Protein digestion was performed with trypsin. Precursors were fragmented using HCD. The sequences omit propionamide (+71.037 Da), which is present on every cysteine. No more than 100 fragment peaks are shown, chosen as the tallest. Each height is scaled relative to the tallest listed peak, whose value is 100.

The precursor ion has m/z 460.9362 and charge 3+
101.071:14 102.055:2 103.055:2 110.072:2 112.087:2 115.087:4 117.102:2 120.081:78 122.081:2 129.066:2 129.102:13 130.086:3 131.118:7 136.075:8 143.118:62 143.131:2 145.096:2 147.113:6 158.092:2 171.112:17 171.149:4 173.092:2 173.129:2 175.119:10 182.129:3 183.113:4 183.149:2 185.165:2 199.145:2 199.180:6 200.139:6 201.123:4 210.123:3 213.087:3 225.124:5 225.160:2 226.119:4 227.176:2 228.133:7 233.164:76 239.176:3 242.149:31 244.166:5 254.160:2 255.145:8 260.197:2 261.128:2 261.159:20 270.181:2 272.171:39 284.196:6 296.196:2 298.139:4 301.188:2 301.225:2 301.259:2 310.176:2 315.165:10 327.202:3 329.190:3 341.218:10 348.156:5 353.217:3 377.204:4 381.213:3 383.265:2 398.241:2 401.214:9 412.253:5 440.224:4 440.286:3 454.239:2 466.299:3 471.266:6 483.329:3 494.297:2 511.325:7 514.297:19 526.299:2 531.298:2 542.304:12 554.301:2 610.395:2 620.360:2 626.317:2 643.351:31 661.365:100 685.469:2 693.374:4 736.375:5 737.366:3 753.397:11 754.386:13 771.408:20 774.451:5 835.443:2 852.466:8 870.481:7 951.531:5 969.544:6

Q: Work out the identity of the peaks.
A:
m/z 315.165: y3 +PQA
m/z 471.266: y4 +R
m/z 542.304: y5 +A
m/z 643.351: y6 +T
m/z 771.408: y7 +Q
m/z 870.481: y8 +V
m/z 969.544: y9 +V
m/z 171.112: b2 +GL
m/z 284.196: b3 +L
m/z 412.253: b4 +Q
m/z 511.325: b5 +V
m/z 610.395: b6 +V
m/z 298.139: y3-NH3
m/z 454.239: y4-NH3
m/z 753.397: y7-H2O
m/z 754.386: y7-NH3
m/z 377.204: y7-H2O++
m/z 852.466: y8-H2O
m/z 951.531: y9-H2O
m/z 494.297: b5-NH3
m/z 143.118: a2
m/z 483.329: a5
m/z 327.202: internal-QVV
m/z 329.190: internal-TAR
m/z 341.218: internal-LQV
m/z 440.286: internal-LQVV
m/z 101.071: imm(Q)
m/z 112.087: imm(R-NH3)

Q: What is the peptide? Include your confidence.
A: GLLQVVQTARPQA - firm, 99%